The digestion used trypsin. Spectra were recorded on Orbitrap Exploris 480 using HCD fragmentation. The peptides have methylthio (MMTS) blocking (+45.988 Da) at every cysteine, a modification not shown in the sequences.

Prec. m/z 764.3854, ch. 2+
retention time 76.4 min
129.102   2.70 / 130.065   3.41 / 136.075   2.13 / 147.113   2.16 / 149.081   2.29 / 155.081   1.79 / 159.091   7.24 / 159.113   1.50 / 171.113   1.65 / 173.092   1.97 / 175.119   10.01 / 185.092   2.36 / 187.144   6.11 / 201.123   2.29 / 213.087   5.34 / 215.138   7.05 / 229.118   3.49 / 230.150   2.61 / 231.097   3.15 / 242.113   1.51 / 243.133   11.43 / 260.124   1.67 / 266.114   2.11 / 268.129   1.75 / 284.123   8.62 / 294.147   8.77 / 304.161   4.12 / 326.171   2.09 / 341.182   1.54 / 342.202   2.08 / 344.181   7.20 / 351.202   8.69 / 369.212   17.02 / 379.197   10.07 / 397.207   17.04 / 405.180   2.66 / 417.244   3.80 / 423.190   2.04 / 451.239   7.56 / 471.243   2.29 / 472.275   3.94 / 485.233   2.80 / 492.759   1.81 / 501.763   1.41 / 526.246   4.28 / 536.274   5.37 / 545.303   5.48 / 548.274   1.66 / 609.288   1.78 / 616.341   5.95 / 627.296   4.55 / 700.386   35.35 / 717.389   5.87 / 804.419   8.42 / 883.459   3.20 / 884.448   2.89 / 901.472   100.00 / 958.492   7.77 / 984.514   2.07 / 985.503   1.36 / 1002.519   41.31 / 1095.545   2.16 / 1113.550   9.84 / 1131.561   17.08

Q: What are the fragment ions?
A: a2 (155.081) | int. AT (173.092) | y1 (175.119) | int. PS (185.092) | int. TL-CO (187.144) | int. ET-H2O (213.087) | int. TL (215.138) | int. ET (231.097) | int. STA-H2O (242.113) | int. LE (243.133) | int. STA (260.124) | b3-H2O (266.114) | b3 (284.123) | y2 (304.161) | int. TLE-H2O (326.171) | int. TLE (344.181) | a4 (369.212) | b4-H2O (379.197) | b4 (397.207) | y3 (417.244) | y8++ (451.239) | int. PSTAQ (485.233) | y9-H2O++ (492.759) | y9++ (501.763) | b5 (526.246) | y4 (545.303) | b6-H2O (609.288) | y5 (616.341) | b6 (627.296) | y6 (717.389) | y7 (804.419) | y8-H2O (883.459) | y8-NH3 (884.448) | y8 (901.472) | y9-H2O (984.514) | y9 (1002.519) | y10-H2O (1113.550) | y10 (1131.561)

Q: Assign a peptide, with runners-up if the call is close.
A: (-17.03)-QATLETPSTAQIER
Confidence: high, 99%
Runners-up: none